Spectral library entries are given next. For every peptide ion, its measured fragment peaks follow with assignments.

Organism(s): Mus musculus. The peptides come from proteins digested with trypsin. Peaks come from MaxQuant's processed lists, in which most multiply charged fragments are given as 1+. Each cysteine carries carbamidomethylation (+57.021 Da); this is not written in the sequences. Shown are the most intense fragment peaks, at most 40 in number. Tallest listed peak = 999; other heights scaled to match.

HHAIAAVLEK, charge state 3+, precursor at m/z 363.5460
101.071 104
102.055 159 immonium E
110.071 256 immonium H
112.087 88
120.081 697
129.102 715 y1-H2O+
130.086 305 y1-NH3+
136.076 999
143.118 208
147.113 612 y1+
158.092 91
173.128 221
175.119 611
187.144 318
194.102 98
197.128 102
201.122 85
215.140 95
216.130 210
244.164 143
247.107 176
258.144 211 y2-H2O+
275.126 153 b2+
276.158 142 y2+
290.145 84
304.161 210
328.152 193 b3-H2O+
338.182 104
346.161 104 b3+
387.200 501
389.239 246 y3+
451.228 224
458.248 188
488.311 85 y4+
511.299 319
512.288 274
530.287 124 b5+
540.278 493
577.239 124
725.405 521
Reliability: high, 99%

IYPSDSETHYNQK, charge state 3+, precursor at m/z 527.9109
110.071 166 immonium H
120.081 115
129.102 390 y1-H2O+
130.086 210 y1-NH3+
131.118 220
136.076 999 immonium Y
141.102 79
147.113 302 y1+
157.097 119 int PS-CO
169.097 74
175.119 81
178.053 63
183.149 103
185.092 122 int PS
225.124 87
242.150 149
249.159 608 a2+
258.144 77 y2-NH3+
261.155 91
277.155 99 b2+
300.119 101 int PSD
389.213 107 y3+
457.277 370
462.255 69
503.735 64 y8++
552.280 146 y4+
568.301 69
586.321 75
689.336 123 y5+
790.383 172 y6+
813.448 549
986.427 185
1031.395 101
1055.582 212
1099.508 179
1121.491 191 y9+
1208.517 494 y10+
1287.548 145 y11-H2O+
1305.570 753 y11+
1309.650 174
Reliability: high, 99%